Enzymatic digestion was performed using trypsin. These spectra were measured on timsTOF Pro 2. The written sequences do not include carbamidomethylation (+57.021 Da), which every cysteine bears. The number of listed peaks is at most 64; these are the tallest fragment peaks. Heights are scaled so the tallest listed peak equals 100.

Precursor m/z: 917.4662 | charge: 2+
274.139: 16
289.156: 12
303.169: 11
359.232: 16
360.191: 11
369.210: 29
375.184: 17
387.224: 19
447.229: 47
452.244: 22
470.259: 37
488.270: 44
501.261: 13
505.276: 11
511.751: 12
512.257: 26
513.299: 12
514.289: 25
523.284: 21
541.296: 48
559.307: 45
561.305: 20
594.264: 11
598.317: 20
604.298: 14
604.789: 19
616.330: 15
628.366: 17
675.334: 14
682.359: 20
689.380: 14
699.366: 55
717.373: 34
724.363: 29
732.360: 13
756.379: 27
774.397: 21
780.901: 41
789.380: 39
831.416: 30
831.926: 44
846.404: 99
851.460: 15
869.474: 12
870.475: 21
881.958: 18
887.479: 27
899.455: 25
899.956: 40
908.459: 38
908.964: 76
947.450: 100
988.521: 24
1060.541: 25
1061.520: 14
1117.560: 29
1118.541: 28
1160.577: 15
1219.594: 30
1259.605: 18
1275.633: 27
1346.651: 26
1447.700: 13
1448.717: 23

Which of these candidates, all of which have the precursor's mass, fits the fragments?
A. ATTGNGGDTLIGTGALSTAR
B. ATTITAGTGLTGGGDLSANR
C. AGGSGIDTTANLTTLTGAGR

B, that is, ATTITAGTGLTGGGDLSANR. Matching b and y ions: 4 for A, 24 for B and 1 for C.

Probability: 0.99
Fragment assignments: b3 at 274.139, b4-H2O at 369.210, b4 at 387.224, y4 at 447.229, b5-H2O at 470.259, b5 at 488.270, b6-H2O at 541.296, b6 at 559.307, b7-H2O at 598.317, b7 at 616.330, y6 at 675.334, a8 at 689.380, b8-H2O at 699.366, b8 at 717.373, y16++ at 724.363, y7 at 732.360, b9-H2O at 756.379, b9 at 774.397, y17++ at 780.901, y8 at 789.380, y18++ at 831.416, y9 at 846.404, b10-H2O at 869.474, y19++ at 881.958, b10 at 887.479, precursor-H2O++ at 908.459, precursor-NH3++ at 908.964, y10 at 947.450, b11 at 988.521, y11 at 1060.541, y12 at 1117.560, y14 at 1275.633, y15 at 1346.651, y16 at 1447.700